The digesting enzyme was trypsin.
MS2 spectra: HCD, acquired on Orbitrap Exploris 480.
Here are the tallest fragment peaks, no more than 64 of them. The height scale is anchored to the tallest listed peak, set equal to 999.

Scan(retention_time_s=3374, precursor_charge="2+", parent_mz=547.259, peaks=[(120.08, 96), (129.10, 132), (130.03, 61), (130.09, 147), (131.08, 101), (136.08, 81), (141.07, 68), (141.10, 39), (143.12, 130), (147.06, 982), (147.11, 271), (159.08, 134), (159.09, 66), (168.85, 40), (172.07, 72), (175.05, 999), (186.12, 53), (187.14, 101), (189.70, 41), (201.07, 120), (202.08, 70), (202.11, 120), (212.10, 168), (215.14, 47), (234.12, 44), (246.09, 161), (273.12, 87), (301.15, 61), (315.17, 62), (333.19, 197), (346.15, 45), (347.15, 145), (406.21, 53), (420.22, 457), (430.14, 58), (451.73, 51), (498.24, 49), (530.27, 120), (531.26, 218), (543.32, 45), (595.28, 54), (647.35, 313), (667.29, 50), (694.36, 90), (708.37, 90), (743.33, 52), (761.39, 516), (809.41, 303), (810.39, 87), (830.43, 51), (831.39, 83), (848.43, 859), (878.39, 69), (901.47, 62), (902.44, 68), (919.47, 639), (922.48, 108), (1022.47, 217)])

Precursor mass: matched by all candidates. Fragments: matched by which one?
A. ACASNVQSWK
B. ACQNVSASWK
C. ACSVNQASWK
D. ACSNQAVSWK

ACASNVQSWK, labeled A.

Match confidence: 99%
What each peak is:
| m/z | ion |
|---|---|
| 129.10 | y1-H2O+ |
| 130.09 | y1-NH3+ |
| 131.08 | internal AS-CO |
| 141.07 | internal AS-H2O |
| 147.06 | a2+ |
| 147.11 | y1+ |
| 159.08 | internal AS |
| 159.09 | immonium W |
| 175.05 | b2+ |
| 202.08 | internal SN |
| 246.09 | b3+ |
| 273.12 | internal ASN |
| 301.15 | internal SNV |
| 315.17 | internal VQS |
| 333.19 | y2+ |
| 420.22 | y3+ |
| 430.14 | b5-NH3+ |
| 451.73 | y8-NH3++ |
| 530.27 | y4-H2O+ |
| 531.26 | y4-NH3+ |
| 647.35 | y5+ |
| 761.39 | y6+ |
| 831.39 | y7-NH3+ |
| 848.43 | y7+ |
| 902.44 | y8-NH3+ |
| 919.47 | y8+ |
| 1022.47 | y9+ |